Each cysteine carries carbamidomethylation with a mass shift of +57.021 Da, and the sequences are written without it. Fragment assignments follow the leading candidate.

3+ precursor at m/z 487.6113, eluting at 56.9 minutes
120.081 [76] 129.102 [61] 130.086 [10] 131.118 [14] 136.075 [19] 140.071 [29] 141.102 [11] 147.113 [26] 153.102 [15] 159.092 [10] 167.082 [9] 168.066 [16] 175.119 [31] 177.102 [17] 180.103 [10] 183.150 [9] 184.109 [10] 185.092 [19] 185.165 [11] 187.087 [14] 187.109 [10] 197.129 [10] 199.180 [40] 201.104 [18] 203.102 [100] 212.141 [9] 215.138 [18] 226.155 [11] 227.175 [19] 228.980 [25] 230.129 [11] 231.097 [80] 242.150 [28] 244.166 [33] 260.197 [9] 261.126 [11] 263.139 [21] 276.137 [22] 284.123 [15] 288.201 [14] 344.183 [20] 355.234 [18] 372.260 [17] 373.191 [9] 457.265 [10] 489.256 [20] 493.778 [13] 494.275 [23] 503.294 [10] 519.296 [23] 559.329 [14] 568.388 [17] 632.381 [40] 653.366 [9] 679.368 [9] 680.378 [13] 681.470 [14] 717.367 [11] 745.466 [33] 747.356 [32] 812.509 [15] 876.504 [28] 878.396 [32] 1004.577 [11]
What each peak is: 147.113 -> y1 +K, 244.166 -> y2 +P, 372.260 -> y3 +K, 519.296 -> y4 +M[+15.9949], 632.381 -> y5 +L, 745.466 -> y6 +L, 876.504 -> y7 +M, 559.329 -> y9^2 +LQ, 231.097 -> b2 +TE, 344.183 -> b3 +I, 457.265 -> b4 +L, 129.102 -> y1-H2O, 130.086 -> y1-NH3, 226.155 -> y2-H2O, 355.234 -> y3-NH3, 681.470 -> y6-CH4SO, 812.509 -> y7-CH4SO, 494.275 -> y8-NH3^2, 203.102 -> a2, 373.191 -> internal LQM
Candidates, best first:
1. TEILQMLLM[+15.9949]KPK | 0.99
Theoretical neutral mass: 1459.8142 Da; Mass error: -1.5 ppm; Matched intensity: 43%; Bond coverage: 10 of 11; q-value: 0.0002

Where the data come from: Sample conditions: organism: Metallosphaera javensis and Candidatus Micrarchaeota ARM-1; material: whole cells; treatment: co-culture with symbiont ARM-1. The proteins were cleaved with trypsin. The fragmentation method was HCD, and the measurements were made on Orbitrap Exploris 480.